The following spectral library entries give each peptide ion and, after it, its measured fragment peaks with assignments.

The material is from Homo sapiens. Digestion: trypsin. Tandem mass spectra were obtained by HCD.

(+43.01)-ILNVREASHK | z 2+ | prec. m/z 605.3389
110.072 100% immonium H,
129.102 89% a1,
926.506 64% b8,
596.832 55% precursor-NH3 2+,
84.081 53% immonium K-NH3,
596.333 53% precursor-H2O 2+,
86.097 52% immonium L/I,
147.113 49% y1,
583.835 40%,
541.291 31%,
130.086 31% y1-NH3,
157.097 30% b1,
1063.566 28% b9,
940.496 22% y8,
527.295 20% y9 2+,
1081.573 19%,
518.288 18% y9-H2O 2+,
284.172 17% y2,
245.132 16%,
597.806 16%,
839.487 15%,
908.491 15% b8-H2O,
266.161 14% y2-H2O,
574.831 14%,
120.081 12%,
838.365 12%,
1053.585 11% y9,
768.439 11% b6,
228.135 10% int(LN),
1035.564 10% y9-H2O,
898.507 10% a8,
883.500 10%,
532.786 10% b9 2+ isotope,
739.277 9%,
532.287 9% b9 2+,
371.205 9% y3,
587.822 9%,
727.384 9% y6,
185.165 9%,
217.137 9%
Confidence: 0.99